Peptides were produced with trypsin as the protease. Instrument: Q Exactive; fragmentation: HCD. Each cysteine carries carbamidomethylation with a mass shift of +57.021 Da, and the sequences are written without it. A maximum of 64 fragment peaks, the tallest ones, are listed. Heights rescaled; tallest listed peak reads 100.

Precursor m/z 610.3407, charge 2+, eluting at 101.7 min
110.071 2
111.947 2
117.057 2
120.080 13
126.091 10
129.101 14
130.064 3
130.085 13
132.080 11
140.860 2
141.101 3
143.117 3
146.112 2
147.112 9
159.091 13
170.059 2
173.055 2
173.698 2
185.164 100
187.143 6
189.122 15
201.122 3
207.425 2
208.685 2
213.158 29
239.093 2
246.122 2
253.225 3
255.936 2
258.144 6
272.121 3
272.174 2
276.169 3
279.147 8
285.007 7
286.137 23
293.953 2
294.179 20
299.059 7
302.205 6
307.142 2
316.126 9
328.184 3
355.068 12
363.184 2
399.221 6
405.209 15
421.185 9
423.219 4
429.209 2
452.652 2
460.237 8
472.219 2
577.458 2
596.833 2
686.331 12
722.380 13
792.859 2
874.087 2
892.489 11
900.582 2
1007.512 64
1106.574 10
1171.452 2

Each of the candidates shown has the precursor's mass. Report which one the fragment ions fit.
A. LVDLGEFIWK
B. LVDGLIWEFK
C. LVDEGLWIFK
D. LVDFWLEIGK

The answer is B.

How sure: almost certain
Matched peaks:
ion	m/z
Imm-F	120.080
y1-H2O	129.101
y1-NH3	130.085
y1	147.112
Imm-W	159.091
int. DG	173.055
a2	185.164
b2	213.158
int. VDG	272.121
y2-H2O	276.169
int. DGL	286.137
y2	294.179
int. WE	316.126
b3	328.184
int. DGLI	399.221
y3-H2O	405.209
y3	423.219
int. IWE	429.209
y5	722.380
y7	892.489
y8	1007.512
y9	1106.574